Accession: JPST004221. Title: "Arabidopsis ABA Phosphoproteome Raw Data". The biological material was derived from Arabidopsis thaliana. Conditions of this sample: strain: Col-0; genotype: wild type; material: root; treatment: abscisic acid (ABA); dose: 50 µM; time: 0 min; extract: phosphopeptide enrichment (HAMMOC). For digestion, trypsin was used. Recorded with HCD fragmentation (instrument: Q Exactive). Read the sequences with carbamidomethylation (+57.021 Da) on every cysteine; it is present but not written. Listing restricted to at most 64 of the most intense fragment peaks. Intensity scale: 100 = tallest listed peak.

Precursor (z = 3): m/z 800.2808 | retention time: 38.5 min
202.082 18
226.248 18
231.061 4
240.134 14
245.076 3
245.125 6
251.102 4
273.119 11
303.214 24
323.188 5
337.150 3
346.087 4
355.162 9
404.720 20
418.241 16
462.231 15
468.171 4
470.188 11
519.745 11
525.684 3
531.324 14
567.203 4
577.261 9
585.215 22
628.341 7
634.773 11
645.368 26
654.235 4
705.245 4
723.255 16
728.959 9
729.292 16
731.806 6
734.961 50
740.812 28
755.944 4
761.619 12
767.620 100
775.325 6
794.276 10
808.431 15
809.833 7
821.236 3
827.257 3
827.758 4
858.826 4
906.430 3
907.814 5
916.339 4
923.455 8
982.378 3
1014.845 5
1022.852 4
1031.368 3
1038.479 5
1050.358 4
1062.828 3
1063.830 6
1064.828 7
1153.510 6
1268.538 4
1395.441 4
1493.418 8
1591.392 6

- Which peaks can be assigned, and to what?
  303.21: y2, 418.24: y3, 531.32: y4, 645.37: y5, 323.19: y5++, 808.43: y6, 404.72: y6++, 923.46: y7, 462.23: y7++, 1038.48: y8, 519.75: y8++, 1153.51: y9, 577.26: y9++, 1268.54: y10, 634.77: y10++, 740.81: y12++, 907.81: y14++, 240.13: b2, 355.16: b3, 470.19: b4, 585.22: b5, 1591.39: b13, 628.34: y5-NH3, 906.43: y7-NH3, 731.81: y12-H2O++, 775.33: y13-H3PO4++, 858.83: y14-H3PO4++, 916.34: y15-H3PO4++, 1031.37: y17-H3PO4++, 337.15: b3-H2O, 567.20: b5-H2O, 654.24: b6-H3PO4, 821.24: b7-H3PO4, 1493.42: b13-H3PO4, 767.62: precursor-H3PO4+++, 794.28: precursor-H2O+++, 231.06: int. DD, 346.09: int. DDD

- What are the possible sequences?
  [-17.0265]-QKDDDS[+79.9663]S[+79.9663]PDDDDDYNIDRK
How sure: 99%

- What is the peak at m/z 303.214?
  What appears at m/z 303.214 is y2, namely the last 2 residues (RK), charge 1+.

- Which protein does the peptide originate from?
  Pre-rRNA-processing ESF1-like protein (At3g01160, Q9MAC6), residues 498 to 516 (not unique: other genes encoding it, 3).

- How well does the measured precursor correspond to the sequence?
  Calc. m/z 800.2792, error +1.9 ppm.

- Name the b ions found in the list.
  b2, b3, b4, b5 and b13.